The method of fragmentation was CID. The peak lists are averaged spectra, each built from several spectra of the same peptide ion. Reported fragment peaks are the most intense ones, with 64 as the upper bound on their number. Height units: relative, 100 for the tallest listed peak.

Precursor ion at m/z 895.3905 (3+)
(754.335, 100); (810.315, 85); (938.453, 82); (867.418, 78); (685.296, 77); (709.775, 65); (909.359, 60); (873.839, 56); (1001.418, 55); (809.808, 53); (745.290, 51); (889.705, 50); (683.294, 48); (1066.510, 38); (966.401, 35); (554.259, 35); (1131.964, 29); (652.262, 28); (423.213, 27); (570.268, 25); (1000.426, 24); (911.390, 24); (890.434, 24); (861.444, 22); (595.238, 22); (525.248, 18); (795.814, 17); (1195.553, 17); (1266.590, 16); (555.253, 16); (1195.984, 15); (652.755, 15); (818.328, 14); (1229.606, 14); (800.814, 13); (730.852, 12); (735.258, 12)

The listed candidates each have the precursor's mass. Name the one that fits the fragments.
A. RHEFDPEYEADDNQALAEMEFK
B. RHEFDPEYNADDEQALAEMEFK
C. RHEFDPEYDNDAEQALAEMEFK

It is C, RHEFDPEYDNDAEQALAEMEFK. Matching b and y ions: 16 for A, 18 for B and 21 for C.

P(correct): 99%
Peak assignments: y9-NH3++ (525.25); y4 (554.26); y4 M+1 (555.25); b4 (570.27); b9++ (595.24); b10++ (652.26); b10++ M+1 (652.76); y5 (683.29); b5 (685.30); b11++ (709.78); b12++ (745.29); y6 (754.34); b13-H2O++ (800.81); b13++ (809.81); b13++ M+1 (810.32); y7 (867.42); b14++ (873.84); prec-NH3+++ (889.71); b15++ (909.36); b7 (911.39); y8 (938.45); y17++ (1000.43); b17++ (1001.42); y9 (1066.51); y10 (1195.55); b20++ (1195.98); y11 (1266.59)